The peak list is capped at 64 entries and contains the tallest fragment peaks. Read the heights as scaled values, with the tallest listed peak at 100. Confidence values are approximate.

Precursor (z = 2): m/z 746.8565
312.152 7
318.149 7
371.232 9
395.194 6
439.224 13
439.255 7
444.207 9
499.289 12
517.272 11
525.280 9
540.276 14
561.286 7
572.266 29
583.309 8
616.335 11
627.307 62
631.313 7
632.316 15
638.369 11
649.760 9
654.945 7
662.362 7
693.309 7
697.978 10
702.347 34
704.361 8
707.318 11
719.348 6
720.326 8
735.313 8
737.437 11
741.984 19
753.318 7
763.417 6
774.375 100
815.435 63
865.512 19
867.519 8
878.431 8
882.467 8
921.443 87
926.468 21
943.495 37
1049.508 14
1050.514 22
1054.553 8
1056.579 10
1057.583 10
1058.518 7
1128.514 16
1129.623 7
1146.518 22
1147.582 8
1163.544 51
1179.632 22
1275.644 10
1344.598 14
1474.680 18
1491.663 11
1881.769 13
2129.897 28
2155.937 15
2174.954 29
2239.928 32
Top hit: DTINQFFSTYTR (near certain)
Formula: C67H97N17O22 | Precursor error: -0.6 ppm | Intensity explained: 36% | Bonds covered: 7 of 11 | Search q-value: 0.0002
Matched peaks:
774.375: y6
921.443: y7
627.307: y5
1163.544: y9
572.266: b5
1146.518: y9-NH3
540.276: y4
1049.508: y8
439.224: y3
444.207: b4
312.152: b3-H2O

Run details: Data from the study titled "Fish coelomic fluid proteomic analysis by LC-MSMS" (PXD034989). Protease for the digest: trypsin. Mass spectrometer: timsTOF Pro.